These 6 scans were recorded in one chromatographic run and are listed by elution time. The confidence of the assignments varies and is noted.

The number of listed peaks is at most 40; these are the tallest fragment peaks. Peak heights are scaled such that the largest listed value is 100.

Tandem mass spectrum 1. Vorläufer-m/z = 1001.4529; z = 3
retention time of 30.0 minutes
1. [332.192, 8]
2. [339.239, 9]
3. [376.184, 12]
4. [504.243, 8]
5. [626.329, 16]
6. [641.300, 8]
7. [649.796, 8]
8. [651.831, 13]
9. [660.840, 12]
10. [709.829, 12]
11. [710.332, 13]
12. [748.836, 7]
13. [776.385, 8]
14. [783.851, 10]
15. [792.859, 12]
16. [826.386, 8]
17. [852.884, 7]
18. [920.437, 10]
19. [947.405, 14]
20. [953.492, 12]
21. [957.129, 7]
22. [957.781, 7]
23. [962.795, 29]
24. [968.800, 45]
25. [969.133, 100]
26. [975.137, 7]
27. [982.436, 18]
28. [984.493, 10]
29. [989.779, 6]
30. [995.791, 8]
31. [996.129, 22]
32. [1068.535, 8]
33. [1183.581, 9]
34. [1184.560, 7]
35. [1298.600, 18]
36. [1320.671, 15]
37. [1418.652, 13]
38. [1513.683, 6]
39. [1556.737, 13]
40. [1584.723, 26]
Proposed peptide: RKPEDVLDDDDAGSAPLKSS[Phospho]GQHQNDK
How sure: about even
Next best: RKPEDVLDDDDAGSAPLKS[Phospho]SGQHQNDK - less likely
The fragments leave the site open.
Annotated peaks (first sequence): 969.133 -> p-H3PO4^3 isotope, 968.800 -> p-H3PO4^3, 1584.723 -> b15, 996.129 -> p-NH3^3 isotope, 982.436 -> y9-H3PO4, 1298.600 -> b11, 626.329 -> b5, 1320.671 -> y12-H3PO4, 1418.652 -> y12, 710.332 -> y12^2 isotope, 660.840 -> y12-H3PO4^2, 709.829 -> y12^2, 953.492 -> b8, 376.184 -> y3, 792.859 -> b15^2, 783.851 -> b15-H2O^2, 339.239 -> int PLK, 1183.581 -> b10, 641.300 -> y5, 649.796 -> b11^2, 826.386 -> y7, 504.243 -> y4, 995.791 -> p-NH3^3, 1068.535 -> b9, 748.836 -> b14-NH3^2, 852.884 -> y16^2, 1513.683 -> b14

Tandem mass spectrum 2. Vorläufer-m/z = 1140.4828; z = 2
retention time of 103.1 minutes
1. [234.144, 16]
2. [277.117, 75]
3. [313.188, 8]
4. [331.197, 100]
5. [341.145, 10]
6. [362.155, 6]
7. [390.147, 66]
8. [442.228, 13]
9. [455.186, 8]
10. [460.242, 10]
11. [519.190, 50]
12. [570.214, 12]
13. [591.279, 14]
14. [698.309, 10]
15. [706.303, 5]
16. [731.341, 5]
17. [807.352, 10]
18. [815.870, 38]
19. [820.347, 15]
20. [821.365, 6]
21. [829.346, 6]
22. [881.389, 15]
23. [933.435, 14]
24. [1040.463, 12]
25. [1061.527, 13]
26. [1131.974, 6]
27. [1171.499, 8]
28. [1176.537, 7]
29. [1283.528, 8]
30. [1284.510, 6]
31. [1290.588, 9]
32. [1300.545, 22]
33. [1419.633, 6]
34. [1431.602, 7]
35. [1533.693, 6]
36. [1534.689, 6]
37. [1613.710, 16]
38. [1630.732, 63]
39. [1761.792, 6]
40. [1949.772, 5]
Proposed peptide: C[Pyro-carbamidomethyl]VFEMPNENDKLNDMEPSK
How sure: more likely than not
Annotated peaks: 331.197 -> y3, 277.117 -> int FE, 390.147 -> b3, 1630.732 -> y14, 519.190 -> b4, 815.870 -> y14^2, 234.144 -> y2, 1613.710 -> y14-NH3, 881.389 -> y15^2, 820.347 -> y7, 591.279 -> y5, 933.435 -> y8, 442.228 -> y4-H2O, 1061.527 -> y9, 570.214 -> int PNEND, 807.352 -> y14-NH3^2, 341.145 -> int PNE, 460.242 -> y4, 698.309 -> int PNENDK, 1290.588 -> y11, 313.188 -> y3-H2O, 455.186 -> int PNEN, 362.155 -> a3, 1419.633 -> y12, 1534.689 -> y13 isotope, 1761.792 -> y15, 1131.974 -> p-NH3^2, 1533.693 -> y13, 706.303 -> y6, 1949.772 -> b16

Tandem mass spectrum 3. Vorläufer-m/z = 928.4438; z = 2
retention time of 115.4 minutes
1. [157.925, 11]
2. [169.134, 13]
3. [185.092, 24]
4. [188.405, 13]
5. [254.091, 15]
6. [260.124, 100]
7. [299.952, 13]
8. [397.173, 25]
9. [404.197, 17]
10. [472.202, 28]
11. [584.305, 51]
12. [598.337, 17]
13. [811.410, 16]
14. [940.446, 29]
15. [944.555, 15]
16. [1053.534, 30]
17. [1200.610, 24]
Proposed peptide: FLLDHQGELFPSPDPSG
How sure: highly likely
PTMs: none
Elemental formula: C85H122N20O27
Calculated monoisotopic mass: 1854.8788 Da
Matched intensity: 63%
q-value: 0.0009
Annotated peaks: 260.124 -> y3, 1053.534 -> b9, 940.446 -> b8, 472.202 -> y5, 397.173 -> int PSPD, 1200.610 -> b10, 185.092 -> int PS, 811.410 -> b7

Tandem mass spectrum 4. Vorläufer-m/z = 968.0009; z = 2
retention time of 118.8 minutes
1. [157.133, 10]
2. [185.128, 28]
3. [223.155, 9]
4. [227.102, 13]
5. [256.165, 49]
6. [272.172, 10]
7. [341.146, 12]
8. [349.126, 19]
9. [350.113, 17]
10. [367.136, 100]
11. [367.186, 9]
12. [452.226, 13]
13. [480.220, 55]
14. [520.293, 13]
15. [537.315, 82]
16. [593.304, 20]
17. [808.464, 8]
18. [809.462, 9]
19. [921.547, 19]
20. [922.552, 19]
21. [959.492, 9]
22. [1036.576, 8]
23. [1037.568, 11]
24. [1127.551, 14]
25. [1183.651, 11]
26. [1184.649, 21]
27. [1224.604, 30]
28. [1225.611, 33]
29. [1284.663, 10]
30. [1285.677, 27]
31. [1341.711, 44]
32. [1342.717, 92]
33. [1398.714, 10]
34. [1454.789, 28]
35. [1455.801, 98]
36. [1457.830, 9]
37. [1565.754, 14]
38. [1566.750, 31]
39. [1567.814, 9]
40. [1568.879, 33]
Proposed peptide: no peptide assigned

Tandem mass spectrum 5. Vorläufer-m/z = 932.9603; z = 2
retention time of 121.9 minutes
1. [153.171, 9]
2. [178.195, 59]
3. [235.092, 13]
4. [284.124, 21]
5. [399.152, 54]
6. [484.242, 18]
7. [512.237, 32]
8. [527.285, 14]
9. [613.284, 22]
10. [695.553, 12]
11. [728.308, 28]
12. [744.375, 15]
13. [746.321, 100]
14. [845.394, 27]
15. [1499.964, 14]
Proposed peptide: GSITSVQAIYVPADDLTD
How sure: about even
Annotated peaks: 746.321 -> y7, 399.152 -> int PADD, 512.237 -> int PADDL, 728.308 -> y7-H2O, 845.394 -> y8, 613.284 -> int PADDLT, 284.124 -> int PAD, 744.375 -> b8, 527.285 -> b6-H2O, 235.092 -> y2

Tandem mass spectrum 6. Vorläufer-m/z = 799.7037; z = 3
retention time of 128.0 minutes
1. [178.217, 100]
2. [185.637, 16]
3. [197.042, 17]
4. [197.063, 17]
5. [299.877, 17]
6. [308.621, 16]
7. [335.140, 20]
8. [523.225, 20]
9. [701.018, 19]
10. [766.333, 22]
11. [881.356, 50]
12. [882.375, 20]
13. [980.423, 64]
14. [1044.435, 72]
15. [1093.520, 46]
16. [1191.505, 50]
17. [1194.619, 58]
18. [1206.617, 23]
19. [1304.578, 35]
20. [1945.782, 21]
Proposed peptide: HINTYEDNGFLIVDLC[Carbamidomethyl]C[Carbamidomethyl]WK
How sure: highly likely
PTMs: carbamidomethylation on C16 and carbamidomethylation on C17
Elemental formula: C107H157N27O32S2
Calculated monoisotopic mass: 2396.0929 Da
Matched intensity: 52%
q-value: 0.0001
Annotated peaks: 1044.435 -> b9, 980.423 -> y7, 1191.505 -> b10, 881.356 -> y6, 1093.520 -> y8, 1304.578 -> b11, 1206.617 -> y9, 766.333 -> y5

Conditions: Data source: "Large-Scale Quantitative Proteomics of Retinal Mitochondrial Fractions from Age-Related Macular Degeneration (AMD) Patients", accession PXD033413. Organism of origin: Homo sapiens. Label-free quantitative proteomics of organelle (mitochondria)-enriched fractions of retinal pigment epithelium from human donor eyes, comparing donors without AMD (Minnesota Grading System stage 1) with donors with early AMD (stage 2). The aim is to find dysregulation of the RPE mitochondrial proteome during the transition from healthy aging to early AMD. Sample conditions: material: retinal pigment epithelium, organelle-enriched fraction; clinical group: early AMD (Minnesota Grading System stage 2). Cleavage enzyme: trypsin. Recorded on Orbitrap Fusion Lumos.